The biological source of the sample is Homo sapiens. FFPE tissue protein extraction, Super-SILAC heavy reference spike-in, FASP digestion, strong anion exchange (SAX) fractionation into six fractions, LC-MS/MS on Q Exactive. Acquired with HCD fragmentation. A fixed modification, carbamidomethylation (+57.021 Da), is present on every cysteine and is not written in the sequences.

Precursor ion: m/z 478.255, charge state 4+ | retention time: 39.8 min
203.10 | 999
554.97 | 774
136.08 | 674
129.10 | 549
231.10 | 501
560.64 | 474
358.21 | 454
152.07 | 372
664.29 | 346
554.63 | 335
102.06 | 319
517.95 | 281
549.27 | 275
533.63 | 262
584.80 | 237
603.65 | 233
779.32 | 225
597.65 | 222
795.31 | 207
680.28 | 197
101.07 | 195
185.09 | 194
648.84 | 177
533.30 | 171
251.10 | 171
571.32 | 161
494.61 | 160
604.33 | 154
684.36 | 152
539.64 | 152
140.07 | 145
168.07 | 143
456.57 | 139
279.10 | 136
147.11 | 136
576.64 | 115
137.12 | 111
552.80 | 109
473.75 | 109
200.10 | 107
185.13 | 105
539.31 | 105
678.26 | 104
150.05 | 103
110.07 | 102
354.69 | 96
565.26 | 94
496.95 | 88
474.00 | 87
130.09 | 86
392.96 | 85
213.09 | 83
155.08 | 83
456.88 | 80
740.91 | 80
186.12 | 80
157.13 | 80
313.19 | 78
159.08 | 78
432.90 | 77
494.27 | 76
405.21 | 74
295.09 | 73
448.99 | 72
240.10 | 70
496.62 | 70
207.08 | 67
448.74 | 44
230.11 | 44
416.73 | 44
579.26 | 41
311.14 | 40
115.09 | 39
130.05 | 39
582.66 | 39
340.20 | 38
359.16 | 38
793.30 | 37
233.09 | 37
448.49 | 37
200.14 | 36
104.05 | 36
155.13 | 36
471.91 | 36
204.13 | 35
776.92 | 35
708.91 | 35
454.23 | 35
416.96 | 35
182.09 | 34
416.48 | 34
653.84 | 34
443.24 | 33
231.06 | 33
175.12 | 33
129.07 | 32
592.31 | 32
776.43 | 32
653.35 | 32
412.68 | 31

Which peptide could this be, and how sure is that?
TEQALAKAGKGM[Oxidation]HGGVPGGK
Est. probability: 99%

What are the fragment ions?
imm Q = 101.07, imm E = 102.06, imm M = 104.05, imm H = 110.07, y(1)-H2O+ = 129.10, y(1)-NH3+ = 130.09, y(1)+ = 147.11, y(2)-H2O+ = 186.12, a(2)+ = 203.10, y(2)+ = 204.13, b(2)-H2O+ = 213.09, b(2)+ = 231.10, QAL internal = 313.19, y(4)-H2O+ = 340.20, y(8)++ = 354.69, y(4)+ = 358.21, b(3)+ = 359.16, y(14)+++ = 432.90, y(15)+++ = 456.57, p-H2O++++ = 473.75, p-NH3++++ = 474.00, y(16)+++ = 494.27, y(17)+++ = 517.95, y(12)++ = 549.27, y(13)-CH4SO++ = 552.80, y(18)+++ = 560.64, y(7)+ = 571.32, y(13)++ = 584.80, y(19)+++ = 603.65, y(14)++ = 648.84, y(15)++ = 684.36, y(16)-CH4SO++ = 708.91, y(16)++ = 740.91, y(17)++ = 776.43

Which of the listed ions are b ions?
b2 and b3.

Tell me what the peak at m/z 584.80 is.
The ion y(13)++ accounts for m/z 584.80: the last 13 residues (AGKGMHGGVPGGK), charge 2+.

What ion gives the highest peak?
You are looking at a(2)+ at m/z 203.10, which corresponds to the first 2 residues (TE), charge 1+, minus CO.